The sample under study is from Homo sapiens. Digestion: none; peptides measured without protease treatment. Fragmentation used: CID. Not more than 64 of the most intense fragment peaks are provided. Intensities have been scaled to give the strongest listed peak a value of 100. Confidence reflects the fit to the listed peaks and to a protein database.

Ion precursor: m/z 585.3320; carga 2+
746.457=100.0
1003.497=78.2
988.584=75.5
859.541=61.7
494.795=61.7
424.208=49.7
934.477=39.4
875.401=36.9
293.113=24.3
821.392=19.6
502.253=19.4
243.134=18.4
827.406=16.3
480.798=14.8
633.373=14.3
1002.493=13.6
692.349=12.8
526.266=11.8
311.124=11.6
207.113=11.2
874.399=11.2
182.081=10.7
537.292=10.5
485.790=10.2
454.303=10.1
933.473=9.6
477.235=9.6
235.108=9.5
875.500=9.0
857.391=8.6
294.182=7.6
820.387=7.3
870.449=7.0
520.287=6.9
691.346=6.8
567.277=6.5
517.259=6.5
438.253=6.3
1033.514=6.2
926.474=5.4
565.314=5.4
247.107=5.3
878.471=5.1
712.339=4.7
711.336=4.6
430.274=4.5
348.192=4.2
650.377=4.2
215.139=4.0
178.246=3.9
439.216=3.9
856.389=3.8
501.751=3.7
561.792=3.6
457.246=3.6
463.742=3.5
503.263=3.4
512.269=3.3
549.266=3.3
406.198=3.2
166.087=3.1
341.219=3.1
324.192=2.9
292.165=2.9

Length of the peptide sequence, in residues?
A total of 9 residues.

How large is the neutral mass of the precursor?
1168.649 Da, from (m/z − 1.00728) × 2.

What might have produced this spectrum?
{"TRVYLILEY": 0.99}

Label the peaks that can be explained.
182.08 = y1; 215.14 = int. LE-CO; 243.13 = int. LE; 293.11 = y2-H2O; 311.12 = y2; 406.20 = y3-H2O; 424.21 = y3; 430.27 = b7++; 485.79 = b8-H2O++; 494.80 = b8++; 503.26 = b4-NH3; 520.29 = b4; 537.29 = y4; 633.37 = b5; 650.38 = y5; 746.46 = b6; 859.54 = b7; 988.58 = b8
Further peaks fit a co-eluting peptide: AYLESFYKF, charge 2, m/z 584.29; its peaks: 166.09 = y1; 235.11 = b2; 294.18 = y2; 348.19 = b3; 457.25 = y3; 477.24 = b4; 691.35 = y5; 711.34 = b6; 820.39 = y6; 874.40 = b7; 933.47 = y7; 1002.49 = b8